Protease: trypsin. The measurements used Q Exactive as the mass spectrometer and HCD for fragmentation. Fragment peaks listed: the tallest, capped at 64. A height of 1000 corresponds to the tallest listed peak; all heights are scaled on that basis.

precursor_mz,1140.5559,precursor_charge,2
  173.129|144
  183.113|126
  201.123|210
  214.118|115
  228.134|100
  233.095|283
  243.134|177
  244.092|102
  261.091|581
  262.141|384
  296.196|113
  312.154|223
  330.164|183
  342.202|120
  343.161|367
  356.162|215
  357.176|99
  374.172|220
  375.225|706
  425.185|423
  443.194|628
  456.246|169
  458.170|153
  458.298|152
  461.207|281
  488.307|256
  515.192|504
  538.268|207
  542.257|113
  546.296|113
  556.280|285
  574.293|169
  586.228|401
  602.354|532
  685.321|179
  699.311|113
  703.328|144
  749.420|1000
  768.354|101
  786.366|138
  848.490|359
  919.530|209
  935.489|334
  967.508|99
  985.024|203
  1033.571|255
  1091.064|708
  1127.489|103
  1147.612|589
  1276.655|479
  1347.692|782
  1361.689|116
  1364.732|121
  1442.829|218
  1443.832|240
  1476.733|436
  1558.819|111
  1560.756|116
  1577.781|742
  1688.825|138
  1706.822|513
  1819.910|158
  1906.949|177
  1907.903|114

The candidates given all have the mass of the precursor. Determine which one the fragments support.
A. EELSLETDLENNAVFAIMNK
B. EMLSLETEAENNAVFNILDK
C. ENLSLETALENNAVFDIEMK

The answer is EMLSLETEAENNAVFNILDK, option B. In terms of matched b and y ions, the counts are 0 for A, 21 for B and 2 for C.

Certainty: 0.99
Peak annotations: y6 = 749.420; y12 = 1347.692; y14 = 1577.781; y3 = 375.225; b4-H2O = 443.194; y10 = 1147.612; b2 = 261.091; y5 = 602.354; y15 = 1706.822; y11 = 1276.655; y13 = 1476.733; y2 = 262.141; y7 = 848.490; b5-H2O = 556.280; a2 = 233.095; b4 = 461.207; y4 = 488.307; y9 = 1033.571; internal-SLE-H2O = 312.154; b3 = 374.172; b3-H2O = 356.162; internal-LS = 201.123; y8 = 919.530; internal-SLE = 330.164; b6-H2O = 685.321; y17 = 1906.949; internal-LE = 243.134; b5 = 574.293; internal-NILD = 456.246; y16 = 1819.910; internal-LS-CO = 173.129; b6 = 703.328; y15-H2O = 1688.825; b7-H2O = 786.366; internal-LS-H2O = 183.113; internal-ILD = 342.202; y14-NH3 = 1560.756; a5 = 546.296; internal-EN = 244.092; internal-NI = 228.134